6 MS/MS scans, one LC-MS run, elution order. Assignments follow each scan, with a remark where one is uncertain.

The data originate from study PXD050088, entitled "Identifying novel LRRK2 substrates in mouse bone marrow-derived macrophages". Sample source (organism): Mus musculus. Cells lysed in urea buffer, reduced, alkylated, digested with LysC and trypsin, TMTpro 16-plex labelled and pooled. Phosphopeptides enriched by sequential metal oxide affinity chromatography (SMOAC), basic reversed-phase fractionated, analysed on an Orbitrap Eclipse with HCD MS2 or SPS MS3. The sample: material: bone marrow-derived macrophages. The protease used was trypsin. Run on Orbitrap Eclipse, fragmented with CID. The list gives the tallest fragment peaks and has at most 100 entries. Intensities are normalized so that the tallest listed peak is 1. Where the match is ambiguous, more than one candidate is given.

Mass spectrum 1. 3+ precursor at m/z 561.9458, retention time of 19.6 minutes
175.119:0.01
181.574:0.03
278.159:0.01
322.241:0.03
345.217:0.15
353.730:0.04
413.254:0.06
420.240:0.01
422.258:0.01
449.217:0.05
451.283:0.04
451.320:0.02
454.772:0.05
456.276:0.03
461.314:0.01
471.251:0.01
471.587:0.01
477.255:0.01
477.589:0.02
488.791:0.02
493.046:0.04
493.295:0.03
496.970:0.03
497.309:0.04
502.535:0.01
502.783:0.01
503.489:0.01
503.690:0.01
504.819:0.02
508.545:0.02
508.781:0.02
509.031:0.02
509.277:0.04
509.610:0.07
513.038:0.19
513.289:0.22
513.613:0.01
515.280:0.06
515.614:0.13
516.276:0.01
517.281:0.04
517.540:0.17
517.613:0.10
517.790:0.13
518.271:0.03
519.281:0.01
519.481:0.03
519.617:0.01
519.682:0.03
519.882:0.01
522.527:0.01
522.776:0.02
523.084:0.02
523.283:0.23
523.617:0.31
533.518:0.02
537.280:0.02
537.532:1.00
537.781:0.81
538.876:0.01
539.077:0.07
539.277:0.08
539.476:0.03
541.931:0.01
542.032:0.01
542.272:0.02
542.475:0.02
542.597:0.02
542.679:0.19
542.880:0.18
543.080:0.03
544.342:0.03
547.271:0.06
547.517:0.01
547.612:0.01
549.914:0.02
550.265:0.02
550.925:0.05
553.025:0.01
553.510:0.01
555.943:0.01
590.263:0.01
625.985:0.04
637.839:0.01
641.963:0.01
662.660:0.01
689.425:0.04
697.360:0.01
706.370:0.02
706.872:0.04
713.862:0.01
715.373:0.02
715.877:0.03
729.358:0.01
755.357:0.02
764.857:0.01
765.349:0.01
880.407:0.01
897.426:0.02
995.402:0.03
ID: (tmtpro)-RLDS(ph)SGERSHR [0.45] / (tmtpro)-RLDSS(ph)GERSHR [0.30] / (tmtpro)-RLDSSGERS(ph)HR [0.15]
From protein: E3 ubiquitin-protein ligase HECTD1 (Hectd1, Q69ZR2)
Peaks accounted for for the leading candidate: 175.119 [y1+] | 278.159 [y4++] | 345.217 [b3++] | 449.217 [y8-H3PO4++] | 461.314 [b1+] | 516.276 [b7-H3PO4++] | 555.943 [prec-H2O+++] | 637.839 [b9-H3PO4++] | 689.425 [b3+] | 706.370 [b10-H3PO4++] | 755.357 [b10++] | 897.426 [y8-H3PO4+] | 995.402 [y8+]

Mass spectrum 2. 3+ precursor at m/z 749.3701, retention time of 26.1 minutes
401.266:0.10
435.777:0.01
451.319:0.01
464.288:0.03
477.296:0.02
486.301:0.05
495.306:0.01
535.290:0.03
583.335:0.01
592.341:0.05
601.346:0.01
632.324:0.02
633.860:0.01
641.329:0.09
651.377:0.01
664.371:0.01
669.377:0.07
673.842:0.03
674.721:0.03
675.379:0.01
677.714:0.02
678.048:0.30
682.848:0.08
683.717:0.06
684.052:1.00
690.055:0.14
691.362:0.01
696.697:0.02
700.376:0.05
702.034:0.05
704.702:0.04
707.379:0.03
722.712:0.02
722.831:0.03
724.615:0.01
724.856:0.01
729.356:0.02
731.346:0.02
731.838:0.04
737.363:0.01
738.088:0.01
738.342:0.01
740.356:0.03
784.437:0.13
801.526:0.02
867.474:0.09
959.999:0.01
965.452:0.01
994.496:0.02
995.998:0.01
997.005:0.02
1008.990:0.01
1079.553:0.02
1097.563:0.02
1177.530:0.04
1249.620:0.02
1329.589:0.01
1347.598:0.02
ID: (tmtpro)-ARHDT(ph)PDTS(ph)PPRK(tmtpro) [0.95]
Monoisotopic mass: 2245.0903 Da
From protein: BUD13 homolog (Bud13, Q8R149)
Peaks accounted for: 401.266 [y4++] | 435.777 [y5-H3PO4++] | 451.319 [y1+] | 486.301 [y6-H3PO4++] | 535.290 [y6++] | 592.341 [y8-H3PO4++] | 632.324 [y8-H2O++] | 641.329 [y8++] | 682.848 [y9-H3PO4++] | 722.831 [b10-H3PO4++] | 731.838 [y9++] | 740.356 [y10-H3PO4++] | 784.437 [b4+] | 801.526 [y4+] | 867.474 [b5-H3PO4+] | 965.452 [b5+] | 1079.553 [b7-H3PO4+] | 1177.530 [b7+] | 1347.598 [b9-H3PO4+]

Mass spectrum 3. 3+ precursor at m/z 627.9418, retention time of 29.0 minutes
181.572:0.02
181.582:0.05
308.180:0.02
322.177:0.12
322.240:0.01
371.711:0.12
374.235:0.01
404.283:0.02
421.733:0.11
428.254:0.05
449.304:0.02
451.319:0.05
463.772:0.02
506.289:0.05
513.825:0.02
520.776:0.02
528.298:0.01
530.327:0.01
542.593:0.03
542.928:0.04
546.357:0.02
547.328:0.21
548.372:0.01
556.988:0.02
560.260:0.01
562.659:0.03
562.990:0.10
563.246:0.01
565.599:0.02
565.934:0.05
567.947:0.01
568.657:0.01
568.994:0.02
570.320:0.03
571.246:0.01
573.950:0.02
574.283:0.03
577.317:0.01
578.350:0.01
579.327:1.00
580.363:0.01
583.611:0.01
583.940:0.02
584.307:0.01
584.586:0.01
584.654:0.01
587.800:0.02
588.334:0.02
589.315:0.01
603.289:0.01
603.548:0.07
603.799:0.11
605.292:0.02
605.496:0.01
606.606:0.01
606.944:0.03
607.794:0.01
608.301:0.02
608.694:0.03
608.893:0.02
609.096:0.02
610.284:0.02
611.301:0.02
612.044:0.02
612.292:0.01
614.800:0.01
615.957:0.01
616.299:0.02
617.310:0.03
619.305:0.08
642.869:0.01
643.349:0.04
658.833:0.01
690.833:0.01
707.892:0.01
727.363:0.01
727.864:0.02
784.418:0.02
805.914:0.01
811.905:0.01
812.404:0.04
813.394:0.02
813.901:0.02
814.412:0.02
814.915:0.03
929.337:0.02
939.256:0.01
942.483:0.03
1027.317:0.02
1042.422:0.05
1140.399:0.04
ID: (tmtpro)-SNHVLAQM(ox)DHGDS(ph)A [0.99]
Monoisotopic mass: 1880.8049 Da
From protein: RAS guanyl-releasing protein 1 (Rasgrp1, Q9Z1S3)
Peaks accounted for: 322.177 [b3++] | 371.711 [b4++] | 428.254 [b5++] | 463.772 [b6++] | 506.289 [b2+] | 571.246 [y11-H3PO4++] | 606.606 [prec-CH4SO+++] | 643.349 [b3+] | 658.833 [b9++] | 727.363 [b10++] | 727.864 [b10++ M+1] | 813.394 [b12++] | 813.901 [b12++ M+1] | 929.337 [y9-H3PO4+] | 939.256 [y8-NH3+] | 1027.317 [y9+] | 1042.422 [y10-H3PO4+] | 1140.399 [y10+]

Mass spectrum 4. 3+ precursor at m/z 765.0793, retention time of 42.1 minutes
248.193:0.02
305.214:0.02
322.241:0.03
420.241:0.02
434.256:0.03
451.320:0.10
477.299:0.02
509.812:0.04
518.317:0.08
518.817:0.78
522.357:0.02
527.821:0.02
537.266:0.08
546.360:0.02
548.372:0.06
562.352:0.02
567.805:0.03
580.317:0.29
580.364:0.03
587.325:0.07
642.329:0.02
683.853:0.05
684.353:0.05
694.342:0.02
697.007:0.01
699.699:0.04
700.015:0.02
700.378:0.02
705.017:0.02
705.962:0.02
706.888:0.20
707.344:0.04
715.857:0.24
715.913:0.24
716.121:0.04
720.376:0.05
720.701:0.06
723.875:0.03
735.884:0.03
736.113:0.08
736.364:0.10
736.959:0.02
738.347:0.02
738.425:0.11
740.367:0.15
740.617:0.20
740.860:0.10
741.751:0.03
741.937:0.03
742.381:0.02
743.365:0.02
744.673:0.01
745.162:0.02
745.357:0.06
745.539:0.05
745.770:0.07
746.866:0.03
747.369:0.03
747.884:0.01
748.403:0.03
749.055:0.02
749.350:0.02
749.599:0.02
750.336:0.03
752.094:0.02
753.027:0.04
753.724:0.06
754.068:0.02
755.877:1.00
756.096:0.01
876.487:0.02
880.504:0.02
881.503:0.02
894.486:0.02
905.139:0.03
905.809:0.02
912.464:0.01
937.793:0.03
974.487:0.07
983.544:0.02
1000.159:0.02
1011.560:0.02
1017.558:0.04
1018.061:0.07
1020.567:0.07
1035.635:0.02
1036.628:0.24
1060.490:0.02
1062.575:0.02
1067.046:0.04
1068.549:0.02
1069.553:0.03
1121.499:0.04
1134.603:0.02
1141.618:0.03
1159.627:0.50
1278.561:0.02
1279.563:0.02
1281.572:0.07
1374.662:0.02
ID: (tmtpro)-ESK(tmtpro)T(ph)PPAEGQEK(tmtpro) [0.95]
Monoisotopic mass: 2292.2184 Da
From protein: Translin-associated protein X (Tsnax, Q9QZE7)
Peaks accounted for: 305.214 [intact tag] | 434.256 [b1+] | 451.320 [y1+] | 477.299 [b3++] | 518.817 [b4-H3PO4++] | 562.352 [y2-H2O+] | 567.805 [b4++] | 580.317 [y8++] | 580.364 [y2+] | 700.378 [b7++] | 715.913 [b8-H3PO4++] | 881.503 [y11-H3PO4++] | 894.486 [y5+] | 1036.628 [b4-H3PO4+] | 1062.575 [y7+] | 1134.603 [b4+] | 1141.618 [y8-H2O+] | 1159.627 [y8+]

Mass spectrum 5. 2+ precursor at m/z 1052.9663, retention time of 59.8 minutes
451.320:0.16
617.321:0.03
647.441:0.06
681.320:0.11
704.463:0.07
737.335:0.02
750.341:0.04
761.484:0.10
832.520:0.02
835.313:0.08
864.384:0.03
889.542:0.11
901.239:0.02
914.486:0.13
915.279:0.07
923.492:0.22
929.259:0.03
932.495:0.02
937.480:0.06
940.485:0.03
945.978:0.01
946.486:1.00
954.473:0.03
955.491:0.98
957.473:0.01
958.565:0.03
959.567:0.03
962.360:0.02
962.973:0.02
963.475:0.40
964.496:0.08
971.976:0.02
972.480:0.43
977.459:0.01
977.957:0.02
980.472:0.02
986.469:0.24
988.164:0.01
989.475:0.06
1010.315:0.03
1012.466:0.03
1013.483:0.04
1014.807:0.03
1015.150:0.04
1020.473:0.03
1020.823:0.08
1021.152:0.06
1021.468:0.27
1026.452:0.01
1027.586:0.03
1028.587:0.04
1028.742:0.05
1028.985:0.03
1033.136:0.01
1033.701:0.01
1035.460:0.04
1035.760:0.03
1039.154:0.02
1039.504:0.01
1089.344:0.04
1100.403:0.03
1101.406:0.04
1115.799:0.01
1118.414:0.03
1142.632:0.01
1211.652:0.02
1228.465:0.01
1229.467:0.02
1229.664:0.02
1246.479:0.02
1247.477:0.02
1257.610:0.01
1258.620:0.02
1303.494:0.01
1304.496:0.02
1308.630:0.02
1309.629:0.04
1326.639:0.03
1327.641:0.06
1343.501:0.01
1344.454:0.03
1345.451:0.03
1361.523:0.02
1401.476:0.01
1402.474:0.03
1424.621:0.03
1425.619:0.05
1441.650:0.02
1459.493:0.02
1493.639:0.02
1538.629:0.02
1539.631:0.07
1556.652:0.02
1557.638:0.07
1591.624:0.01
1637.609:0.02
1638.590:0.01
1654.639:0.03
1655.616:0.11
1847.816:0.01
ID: (tmtpro)-M(ox)NDS(ph)NSS(ph)GAGGPVK(tmtpro) [0.70] / (tmtpro)-M(ox)NDS(ph)NS(ph)SGAGGPVK(tmtpro) [0.25]
From protein: Ras-related protein Rab-8B (Rab8b, P61028)
Peaks accounted for for the leading candidate: 451.320 [y1+] | 617.321 [b3-CH4SO+] | 647.441 [y3+] | 681.320 [b3+] | 704.463 [y4+] | 750.341 [b4-H3PO4+] | 761.484 [y5+] | 832.520 [y6+] | 864.384 [b5-H3PO4+] | 889.542 [y7+] | 958.565 [y8-H3PO4+] | 959.567 [y8-H3PO4+ M+1] | 962.360 [b5+] | 1039.504 [y8-NH3+] | 1118.414 [b7-H3PO4+] | 1246.479 [b9-H3PO4+] | 1247.477 [b9-H3PO4+ M+1] | 1257.610 [y10+] | 1303.494 [b10-H3PO4+] | 1326.639 [y11-H3PO4+] | 1344.454 [b9+] | 1345.451 [b9+ M+1] | 1401.476 [b10+] | 1424.621 [y11+] | 1539.631 [y12+]

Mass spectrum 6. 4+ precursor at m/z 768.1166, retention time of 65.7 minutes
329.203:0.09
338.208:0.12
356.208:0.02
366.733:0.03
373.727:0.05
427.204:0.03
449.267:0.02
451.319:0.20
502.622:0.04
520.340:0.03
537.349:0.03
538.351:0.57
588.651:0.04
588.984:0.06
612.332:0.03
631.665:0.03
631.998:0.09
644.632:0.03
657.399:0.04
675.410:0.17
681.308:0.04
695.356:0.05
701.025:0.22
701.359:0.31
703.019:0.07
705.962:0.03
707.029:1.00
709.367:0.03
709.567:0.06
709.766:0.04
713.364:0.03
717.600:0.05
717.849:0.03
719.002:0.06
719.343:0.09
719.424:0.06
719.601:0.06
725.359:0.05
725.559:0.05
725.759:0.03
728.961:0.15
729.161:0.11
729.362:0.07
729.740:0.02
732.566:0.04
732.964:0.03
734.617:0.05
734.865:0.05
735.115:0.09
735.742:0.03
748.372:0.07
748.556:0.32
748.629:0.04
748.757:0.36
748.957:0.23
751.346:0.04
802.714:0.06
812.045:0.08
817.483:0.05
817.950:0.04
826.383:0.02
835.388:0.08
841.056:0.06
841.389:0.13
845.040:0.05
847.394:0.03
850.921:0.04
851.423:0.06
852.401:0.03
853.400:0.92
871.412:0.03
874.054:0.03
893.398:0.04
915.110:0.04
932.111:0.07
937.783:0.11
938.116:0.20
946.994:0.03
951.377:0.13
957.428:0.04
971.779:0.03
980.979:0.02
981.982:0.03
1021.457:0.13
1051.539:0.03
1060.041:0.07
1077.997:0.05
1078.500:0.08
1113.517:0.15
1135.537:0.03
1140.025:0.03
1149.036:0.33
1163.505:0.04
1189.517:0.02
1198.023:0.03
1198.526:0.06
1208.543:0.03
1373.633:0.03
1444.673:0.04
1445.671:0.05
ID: (tmtpro)-GSYGS(ph)DPEEEEYRQQLAAHSK(tmtpro) [0.99]
Monoisotopic mass: 3068.4374 Da
From protein: Tight junction protein 2 (Tjp2, Q9Z0U1)
Peaks accounted for: 329.203 [y3-H2O++] | 338.208 [y3++] | 373.727 [y4++] | 449.267 [b2+] | 451.319 [y1+] | 502.622 [y10+++] | 520.340 [y2-H2O+] | 538.351 [y2+] | 588.651 [y12+++] | 588.984 [y12+++ M+1] | 612.332 [b3+] | 631.665 [y13+++] | 657.399 [y3-H2O+] | 675.410 [y3+] | 707.029 [y15+++] | 817.483 [y5+] | 817.950 [y11++] | 853.400 [b6-H3PO4+] | 893.398 [b13-H3PO4++] | 946.994 [y13++] | 951.377 [b6+] | 957.428 [b14-H3PO4++] | 1021.457 [b15-H3PO4++] | 1060.041 [y15++] | 1077.997 [b16-H3PO4++] | 1078.500 [b16-H3PO4++ M+1] | 1113.517 [b17-H3PO4++] | 1149.036 [b18-H3PO4++] | 1189.517 [b18-NH3++] | 1198.023 [b18++] | 1198.526 [b18++ M+1] | 1208.543 [b9-H3PO4+]